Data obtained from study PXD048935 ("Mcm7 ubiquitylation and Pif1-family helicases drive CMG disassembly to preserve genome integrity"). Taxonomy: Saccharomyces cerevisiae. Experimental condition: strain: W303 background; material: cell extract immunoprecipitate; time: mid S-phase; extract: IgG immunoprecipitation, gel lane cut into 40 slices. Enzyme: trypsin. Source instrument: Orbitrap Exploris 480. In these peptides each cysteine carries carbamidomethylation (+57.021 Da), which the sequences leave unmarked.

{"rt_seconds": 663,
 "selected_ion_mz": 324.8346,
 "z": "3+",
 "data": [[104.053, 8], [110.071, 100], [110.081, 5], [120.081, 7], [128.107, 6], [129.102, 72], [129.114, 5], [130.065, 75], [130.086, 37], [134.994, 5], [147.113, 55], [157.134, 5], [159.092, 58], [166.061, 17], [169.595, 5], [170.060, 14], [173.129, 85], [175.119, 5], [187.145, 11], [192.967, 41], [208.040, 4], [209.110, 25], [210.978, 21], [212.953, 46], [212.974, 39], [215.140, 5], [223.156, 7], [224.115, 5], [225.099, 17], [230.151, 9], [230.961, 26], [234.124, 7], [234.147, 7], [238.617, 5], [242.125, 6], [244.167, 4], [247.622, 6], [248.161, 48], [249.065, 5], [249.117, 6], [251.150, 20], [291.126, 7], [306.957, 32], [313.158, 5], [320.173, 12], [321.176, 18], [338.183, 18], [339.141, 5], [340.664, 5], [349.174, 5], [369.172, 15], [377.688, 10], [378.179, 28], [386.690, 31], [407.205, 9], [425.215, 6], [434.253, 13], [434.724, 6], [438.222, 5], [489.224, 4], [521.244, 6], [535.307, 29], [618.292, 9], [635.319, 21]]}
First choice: SIHSNWTK
Match confidence: secure, 98%
Modified residues: none | Molecular formula: C43H65N13O13 | Error: -0.5 ppm | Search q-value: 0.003 | Specificity: one end was not made by the enzyme | Residues whose order the peaks leave open: S1-I2, N5-W6
Ion assignments:
147.113,y1
248.161,y2
635.319,y5
386.690,y6++
338.183,b3
169.595,b3++
425.215,b4
129.102,y1-H2O
130.086,y1-NH3
230.151,y2-H2O
209.110,y3-NH3++
618.292,y5-NH3
377.688,y6-H2O++
378.179,y6-NH3++
434.724,y7-NH3++
320.173,b3-H2O
407.205,b4-H2O
521.244,b5-H2O
173.129,a2
223.156,int. IH-CO
225.099,int. HS
251.150,int. IH
339.141,int. HSN
110.071,H immonium
159.092,W immonium